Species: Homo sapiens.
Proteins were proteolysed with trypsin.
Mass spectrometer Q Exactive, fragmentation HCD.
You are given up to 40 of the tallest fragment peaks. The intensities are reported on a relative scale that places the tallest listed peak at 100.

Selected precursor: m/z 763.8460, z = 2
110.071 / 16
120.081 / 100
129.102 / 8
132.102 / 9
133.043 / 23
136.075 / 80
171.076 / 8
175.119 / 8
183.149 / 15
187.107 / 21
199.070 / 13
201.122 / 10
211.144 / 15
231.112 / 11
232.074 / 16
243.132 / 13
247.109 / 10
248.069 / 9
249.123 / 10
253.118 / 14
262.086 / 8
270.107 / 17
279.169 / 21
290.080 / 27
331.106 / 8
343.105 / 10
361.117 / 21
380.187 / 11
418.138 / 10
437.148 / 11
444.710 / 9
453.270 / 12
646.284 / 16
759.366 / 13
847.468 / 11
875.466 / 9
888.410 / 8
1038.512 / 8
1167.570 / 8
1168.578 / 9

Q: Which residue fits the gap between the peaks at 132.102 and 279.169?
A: A difference of 147.067 is observed; it matches phenylalanine (F), residue mass 147.068.

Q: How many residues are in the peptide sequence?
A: Residue count: 13.

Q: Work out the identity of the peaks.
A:
* 132.102 = y1
* 279.169 = y2
* 248.069 = b2
* 646.284 = b6
* 759.366 = b7
* 888.410 = b8
* 331.106 = b3-H2O
* 418.138 = b4-H2O
* 133.043 = a1
* 343.105 = internal-EAC[Carbamidomethyl]-H2O
* 361.117 = internal-EAC[Carbamidomethyl]
* 437.148 = internal-C[Carbamidomethyl]EF
* 453.270 = internal-PLLE
* 120.081 = imm(F)

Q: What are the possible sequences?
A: C[Carbamidomethyl]STSPLLEAC[Carbamidomethyl]EFL - 0.99